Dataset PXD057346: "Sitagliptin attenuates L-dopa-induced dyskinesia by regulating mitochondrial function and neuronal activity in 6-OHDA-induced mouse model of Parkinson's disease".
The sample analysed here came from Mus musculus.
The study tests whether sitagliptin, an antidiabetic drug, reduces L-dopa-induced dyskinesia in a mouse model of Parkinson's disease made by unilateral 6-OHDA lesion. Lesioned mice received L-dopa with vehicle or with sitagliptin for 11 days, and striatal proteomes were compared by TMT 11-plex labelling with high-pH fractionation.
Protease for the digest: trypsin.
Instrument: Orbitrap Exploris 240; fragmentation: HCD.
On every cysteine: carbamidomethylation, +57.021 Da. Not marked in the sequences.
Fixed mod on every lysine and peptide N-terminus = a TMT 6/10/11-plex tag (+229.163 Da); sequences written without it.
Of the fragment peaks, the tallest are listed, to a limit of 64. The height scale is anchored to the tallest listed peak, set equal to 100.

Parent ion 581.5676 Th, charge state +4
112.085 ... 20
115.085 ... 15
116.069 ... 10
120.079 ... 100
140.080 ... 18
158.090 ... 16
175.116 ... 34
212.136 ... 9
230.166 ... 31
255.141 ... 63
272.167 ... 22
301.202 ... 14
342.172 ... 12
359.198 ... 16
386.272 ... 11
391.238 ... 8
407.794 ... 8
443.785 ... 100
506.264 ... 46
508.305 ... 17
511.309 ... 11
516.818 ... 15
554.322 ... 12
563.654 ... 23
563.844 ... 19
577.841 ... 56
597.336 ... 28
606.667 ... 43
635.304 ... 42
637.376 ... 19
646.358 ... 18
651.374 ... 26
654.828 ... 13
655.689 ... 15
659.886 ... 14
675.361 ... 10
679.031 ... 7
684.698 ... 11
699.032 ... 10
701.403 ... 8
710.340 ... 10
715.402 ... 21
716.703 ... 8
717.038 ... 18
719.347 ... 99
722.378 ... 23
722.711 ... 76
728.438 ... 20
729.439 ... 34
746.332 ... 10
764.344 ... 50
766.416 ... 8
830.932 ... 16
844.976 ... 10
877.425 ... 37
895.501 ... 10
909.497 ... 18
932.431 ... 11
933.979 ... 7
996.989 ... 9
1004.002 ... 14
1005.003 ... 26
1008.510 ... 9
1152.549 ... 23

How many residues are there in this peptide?
15 amino acid residues.

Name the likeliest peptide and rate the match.
ALKDERFQLEEFSPR
Certainty: 99%

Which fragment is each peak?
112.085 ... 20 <imm(R-NH3)>
115.085 ... 15 <?>
116.069 ... 10 <?>
120.079 ... 100 <imm(F)>
140.080 ... 18 <?>
158.090 ... 16 <y1-NH3>
175.116 ... 34 <y1>
212.136 ... 9 <?>
230.166 ... 31 <cleaved tag>
255.141 ... 63 <y2-NH3>
272.167 ... 22 <y2>
301.202 ... 14 <b1>
342.172 ... 12 <y3-NH3>
359.198 ... 16 <y3>
386.272 ... 11 <b3^2>
391.238 ... 8 <b6^3>
407.794 ... 8 <?>
443.785 ... 100 <b4^2>
506.264 ... 46 <y4>
508.305 ... 17 <b5^2>
511.309 ... 11 <?>
516.818 ... 15 <?>
554.322 ... 12 <?>
563.654 ... 23 <b10^3>
563.844 ... 19 <?>
577.841 ... 56 <b6-NH3^2>
597.336 ... 28 <?>
606.667 ... 43 <b11^3>
635.304 ... 42 <y5>
637.376 ... 19 <?>
646.358 ... 18 <?>
651.374 ... 26 <b7-NH3^2>
654.828 ... 13 <y10^2>
655.689 ... 15 <b12^3>
659.886 ... 14 <b7^2>
675.361 ... 10 <?>
679.031 ... 7 <?>
684.698 ... 11 <b13^3>
699.032 ... 10 <?>
701.403 ... 8 <?>
710.340 ... 10 <y11-H2O^2>
715.402 ... 21 <b8-NH3^2>
716.703 ... 8 <?>
717.038 ... 18 <?>
719.347 ... 99 <y11^2>
722.378 ... 23 <?>
722.711 ... 76 <?>
728.438 ... 20 <?>
729.439 ... 34 <?>
746.332 ... 10 <y6-H2O>
764.344 ... 50 <y6>
766.416 ... 8 <?>
830.932 ... 16 <?>
844.976 ... 10 <b10^2>
877.425 ... 37 <y7>
895.501 ... 10 <?>
909.497 ... 18 <b11^2>
932.431 ... 11 <?>
933.979 ... 7 <?>
996.989 ... 9 <?>
1004.002 ... 14 <?>
1005.003 ... 26 <?>
1008.510 ... 9 <?>
1152.549 ... 23 <y9>